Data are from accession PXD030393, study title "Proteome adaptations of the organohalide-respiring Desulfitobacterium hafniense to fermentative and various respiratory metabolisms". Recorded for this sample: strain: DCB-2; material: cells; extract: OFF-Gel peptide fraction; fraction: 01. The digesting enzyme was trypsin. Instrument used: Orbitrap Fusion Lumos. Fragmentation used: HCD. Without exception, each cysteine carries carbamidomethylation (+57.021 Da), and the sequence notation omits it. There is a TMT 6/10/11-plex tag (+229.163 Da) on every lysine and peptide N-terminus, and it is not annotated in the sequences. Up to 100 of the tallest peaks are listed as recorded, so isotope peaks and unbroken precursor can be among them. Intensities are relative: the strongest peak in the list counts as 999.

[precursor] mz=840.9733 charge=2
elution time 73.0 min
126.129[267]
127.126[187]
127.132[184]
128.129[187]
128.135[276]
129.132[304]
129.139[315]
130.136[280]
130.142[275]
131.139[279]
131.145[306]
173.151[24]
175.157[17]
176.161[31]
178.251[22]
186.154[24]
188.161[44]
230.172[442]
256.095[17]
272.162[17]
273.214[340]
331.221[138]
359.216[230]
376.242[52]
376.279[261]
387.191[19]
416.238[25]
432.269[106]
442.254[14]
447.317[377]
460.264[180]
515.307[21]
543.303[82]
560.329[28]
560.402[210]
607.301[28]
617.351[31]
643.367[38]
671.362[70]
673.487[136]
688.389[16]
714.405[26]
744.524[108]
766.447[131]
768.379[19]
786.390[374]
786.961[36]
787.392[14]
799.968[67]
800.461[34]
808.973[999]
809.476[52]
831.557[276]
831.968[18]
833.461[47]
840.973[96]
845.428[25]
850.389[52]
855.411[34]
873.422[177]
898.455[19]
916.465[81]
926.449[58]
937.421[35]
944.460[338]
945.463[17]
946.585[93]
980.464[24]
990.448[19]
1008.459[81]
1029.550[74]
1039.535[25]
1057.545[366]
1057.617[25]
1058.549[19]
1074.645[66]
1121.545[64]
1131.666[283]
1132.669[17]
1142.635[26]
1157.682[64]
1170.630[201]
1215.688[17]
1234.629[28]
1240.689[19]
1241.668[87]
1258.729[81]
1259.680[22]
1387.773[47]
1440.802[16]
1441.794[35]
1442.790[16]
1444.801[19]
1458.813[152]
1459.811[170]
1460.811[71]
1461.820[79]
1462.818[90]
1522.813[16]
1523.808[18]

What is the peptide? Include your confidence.
ETM(+15.99)QDSALIAK
Probability correct: 0.99

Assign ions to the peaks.
376.279 y(1), 447.317 y(2), 560.402 y(3), 673.487 y(4), 744.524 y(5), 831.557 y(6), 946.585 y(7), 1074.645 y(8), 359.216 b(1), 460.264 b(2), 607.301 b(3), 850.389 b(5), 937.421 b(6), 1008.459 b(7), 1121.545 b(8), 1234.629 b(9), 1057.617 y(8)-NH3, 1157.682 y(9)-CH4SO, 1258.729 y(10)-CH4SO, 442.254 b(2)-H2O, 543.303 b(3)-CH4SO, 671.362 b(4)-CH4SO, 786.390 b(5)-CH4SO, 873.422 b(6)-CH4SO, 944.460 b(7)-CH4SO, 990.448 b(7)-H2O, 1057.545 b(8)-CH4SO, 1170.630 b(9)-CH4SO, 1241.668 b(10)-CH4SO, 331.221 a(1), 432.269 a(2), 980.464 a(7), 808.973 p-CH4SO^2, 831.968 p-H2O^2, 840.973 p^2, 272.162 internal SAL, 387.191 internal DSAL, 230.172 cleaved tag, 126.129 reporter ion, 127.126 reporter ion, 127.132 reporter ion, 128.129 reporter ion, 128.135 reporter ion, 129.132 reporter ion, 129.139 reporter ion, 130.136 reporter ion, 130.142 reporter ion, 131.139 reporter ion, 131.145 reporter ion, 787.392 b(5)-CH4SO isotope, 809.476 p-CH4SO^2 isotope, 945.463 b(7)-CH4SO isotope, 1058.549 b(8)-CH4SO isotope

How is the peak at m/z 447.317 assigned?
At m/z 447.317: y(2), corresponding to the last 2 residues (AK), charge 1+.

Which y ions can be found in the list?
y1, y2, y3, y4, y5, y6, y7 and y8.

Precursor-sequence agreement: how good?
Computed m/z 840.9658, giving +9.0 ppm error.

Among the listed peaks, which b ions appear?
b1, b2, b3, b5, b6, b7, b8 and b9.